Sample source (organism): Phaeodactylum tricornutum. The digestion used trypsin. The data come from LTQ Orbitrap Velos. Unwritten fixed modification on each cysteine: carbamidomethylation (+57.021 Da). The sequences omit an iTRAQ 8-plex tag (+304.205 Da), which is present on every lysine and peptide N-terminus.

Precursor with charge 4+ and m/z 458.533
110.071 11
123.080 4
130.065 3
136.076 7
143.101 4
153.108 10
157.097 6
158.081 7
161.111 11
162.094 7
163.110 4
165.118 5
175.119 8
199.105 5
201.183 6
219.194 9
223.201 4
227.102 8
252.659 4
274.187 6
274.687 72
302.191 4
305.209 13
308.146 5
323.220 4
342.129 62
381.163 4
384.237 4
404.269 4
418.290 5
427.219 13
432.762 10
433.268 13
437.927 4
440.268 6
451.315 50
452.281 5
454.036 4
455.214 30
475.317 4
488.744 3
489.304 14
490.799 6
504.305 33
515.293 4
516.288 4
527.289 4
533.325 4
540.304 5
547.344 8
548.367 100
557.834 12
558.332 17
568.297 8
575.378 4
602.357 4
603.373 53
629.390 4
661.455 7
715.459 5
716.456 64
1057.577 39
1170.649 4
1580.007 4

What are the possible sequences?
GAAVLPEDIIPK
Conf.: firm

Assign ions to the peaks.
548.367 (y2+); 274.687 (y2++); 716.456 (b5+); 342.129 (int PED); 603.373 (b4+); 451.315 (y1+); 1057.577 (b8+); 504.305 (b3+); 455.214 (int LPED); 558.332 (y7++); 305.209 (intact tag); 433.268 (b2+); 568.297 (int PEDII); 227.102 (int PE); 661.455 (y3+); 199.105 (int PE-CO); 1170.649 (b9+); 575.378 (a4+)

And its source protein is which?
Carrier domain-containing protein (PTTT1_LOCUS24801, A0A8J9S718), residues 704 to 715.

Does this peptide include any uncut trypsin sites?
Missed cleavages: none.